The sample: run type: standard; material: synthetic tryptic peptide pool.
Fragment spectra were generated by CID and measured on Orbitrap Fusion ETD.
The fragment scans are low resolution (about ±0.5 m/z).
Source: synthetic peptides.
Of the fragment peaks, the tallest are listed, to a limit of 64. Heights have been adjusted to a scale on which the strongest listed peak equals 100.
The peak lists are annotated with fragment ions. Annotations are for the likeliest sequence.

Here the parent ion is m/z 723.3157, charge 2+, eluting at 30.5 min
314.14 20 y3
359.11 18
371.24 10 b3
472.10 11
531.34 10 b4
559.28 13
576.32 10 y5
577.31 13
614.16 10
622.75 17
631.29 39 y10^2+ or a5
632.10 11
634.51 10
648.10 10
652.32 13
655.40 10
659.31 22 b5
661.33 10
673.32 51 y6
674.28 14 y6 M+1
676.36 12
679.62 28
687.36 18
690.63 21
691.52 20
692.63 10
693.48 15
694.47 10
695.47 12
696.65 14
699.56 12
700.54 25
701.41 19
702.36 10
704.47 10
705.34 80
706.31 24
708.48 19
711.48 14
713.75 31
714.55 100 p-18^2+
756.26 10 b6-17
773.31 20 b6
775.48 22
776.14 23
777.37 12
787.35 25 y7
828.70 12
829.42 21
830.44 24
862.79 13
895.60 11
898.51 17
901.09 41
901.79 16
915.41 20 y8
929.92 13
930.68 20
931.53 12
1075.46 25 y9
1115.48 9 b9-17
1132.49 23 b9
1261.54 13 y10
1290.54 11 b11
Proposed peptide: SPWC[Carbamidomethyl]QNPYVSAH
Confidence: confident, 99%
Close rivals: none
PTMs: carbamidomethylation on C4; Calculated mass: 1444.6194 Da; Precursor error: -1.8 ppm; Share of listed intensity explained: 35%; Cleavages seen: 8 of 11; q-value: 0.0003